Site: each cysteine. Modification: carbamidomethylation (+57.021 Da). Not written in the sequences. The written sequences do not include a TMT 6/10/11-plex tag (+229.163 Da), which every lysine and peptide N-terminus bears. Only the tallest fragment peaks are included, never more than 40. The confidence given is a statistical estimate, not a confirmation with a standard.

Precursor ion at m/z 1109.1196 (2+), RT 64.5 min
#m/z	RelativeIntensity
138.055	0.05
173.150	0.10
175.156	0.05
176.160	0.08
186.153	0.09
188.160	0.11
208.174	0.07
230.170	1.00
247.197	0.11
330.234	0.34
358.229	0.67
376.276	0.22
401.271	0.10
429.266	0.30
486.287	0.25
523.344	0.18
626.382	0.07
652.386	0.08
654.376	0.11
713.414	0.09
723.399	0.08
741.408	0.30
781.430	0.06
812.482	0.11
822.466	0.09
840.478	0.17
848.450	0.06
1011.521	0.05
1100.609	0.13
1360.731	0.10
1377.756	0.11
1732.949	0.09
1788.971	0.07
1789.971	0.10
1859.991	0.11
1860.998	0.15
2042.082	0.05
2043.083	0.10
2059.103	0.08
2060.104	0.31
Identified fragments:
y1 +K 376.28
y2 +F 523.34
y3 +E 652.39
y4 +E 781.43
y6 +TE 1011.52
y9 +PLR 1377.76
y14 1788.97
y15 +A 1859.99
b1 +Q 358.23
b2 +A 429.27
b3 +G 486.29
b5 +PA 654.38
b6 +S 741.41
b7 +V 840.48
y9-NH3 1360.73
b6-H2O 723.40
b7-H2O 822.47
a1 330.23
a2 401.27
a5 626.38
a6 713.41
a7 812.48
prec-NH3^2+ 1100.61
tag ion 230.17
y14 isotope 1789.97
y15 isotope 1861.00
Candidate: QAGPASVPLRTEEEFK
Confidence: near certain, 99%
Modified residues: only the fixed ones
Formula: C93[13C]8H163N23[15N]2O30
Error: +1.8 ppm
Matched intensity: 79%
Bonds covered: 11 of 15
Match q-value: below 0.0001
Protein's organism: Homo sapiens
Observed mass: 2216.225 Da
Order not fixed by the main ion series: P4-A5, P8-R10, T11-E12

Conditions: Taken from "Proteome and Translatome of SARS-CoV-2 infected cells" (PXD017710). Sample origin: Homo sapiens. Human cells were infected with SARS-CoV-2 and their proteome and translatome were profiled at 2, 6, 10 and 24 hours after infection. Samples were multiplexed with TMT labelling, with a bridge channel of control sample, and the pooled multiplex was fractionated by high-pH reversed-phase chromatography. Experimental condition: run type: fraction series; material: cells; fraction: 3. Proteins were proteolysed with trypsin. Instrument = Q Exactive HF; fragmentation = HCD.